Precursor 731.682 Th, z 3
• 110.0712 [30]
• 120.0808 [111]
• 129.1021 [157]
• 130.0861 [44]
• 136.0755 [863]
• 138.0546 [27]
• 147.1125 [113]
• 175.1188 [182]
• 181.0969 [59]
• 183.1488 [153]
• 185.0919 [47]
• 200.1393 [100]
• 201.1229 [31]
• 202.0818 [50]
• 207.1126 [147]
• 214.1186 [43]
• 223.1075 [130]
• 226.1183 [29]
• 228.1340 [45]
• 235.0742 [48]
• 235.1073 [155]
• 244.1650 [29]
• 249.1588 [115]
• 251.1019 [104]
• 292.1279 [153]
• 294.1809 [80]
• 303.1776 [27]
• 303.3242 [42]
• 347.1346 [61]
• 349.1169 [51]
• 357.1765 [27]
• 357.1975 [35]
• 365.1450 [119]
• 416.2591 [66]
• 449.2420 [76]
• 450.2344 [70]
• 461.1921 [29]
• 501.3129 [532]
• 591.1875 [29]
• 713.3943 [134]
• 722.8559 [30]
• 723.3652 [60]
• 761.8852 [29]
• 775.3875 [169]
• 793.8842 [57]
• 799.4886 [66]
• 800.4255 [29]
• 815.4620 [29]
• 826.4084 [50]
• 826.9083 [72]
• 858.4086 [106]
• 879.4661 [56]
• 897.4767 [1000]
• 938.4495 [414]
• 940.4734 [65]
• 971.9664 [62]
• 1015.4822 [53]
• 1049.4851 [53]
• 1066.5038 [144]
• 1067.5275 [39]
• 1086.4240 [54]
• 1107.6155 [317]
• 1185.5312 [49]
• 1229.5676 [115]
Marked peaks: 136.0755: imm Y | 175.1188: y1 | 185.0919: int. PS | 200.1393: int. NI-CO | 202.0818: int. SN | 223.1075: a2 | 228.1340: int. NI | 251.1019: b2 | 347.1346: b3-H2O | 349.1169: int. M[Oxidation]NS | 357.1765: int. NIE | 357.1975: y6^2 | 365.1450: b3 | 449.2420: y8^2 | 501.3129: y4 | 713.3943: y6 | 761.8852: y14-CH4SO^2 | 793.8842: y14^2 | 800.4255: y7 | 826.4084: y15-CH4SO^2 | 826.9083: y15-CH4SO^2 M+1 | 858.4086: y15^2 | 879.4661: y8-H2O | 897.4767: y8 | 971.9664: y17^2 | 1015.4822: y18^2 | 1086.4240: b9 | 1107.6155: y10
Assignment: YSNIEM[Oxidation]NSMPLPSPDPTKR
ID confidence: 50%
Competing matches: YSNIEMNSM[Oxidation]PLPSPDPTKR - 50%
Positional isomers that this scan does not fully resolve.
Neutral mass: 2192.024 Da

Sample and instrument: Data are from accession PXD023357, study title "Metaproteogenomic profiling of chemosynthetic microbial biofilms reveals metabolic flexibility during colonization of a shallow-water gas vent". Sample conditions: organism: microbial mat metagenome (Epsilon- and Gammaproteobacteria); material: filamentous microbial biofilm; setting: shallow-water marine gas vent, about 3 m depth; extract: total protein, Laemmli buffer and urea, in-gel trypsin digest; method: label-free nanoLC-MS/MS, C18, Q Exactive HF, data-dependent acquisition. enzyme=trypsin.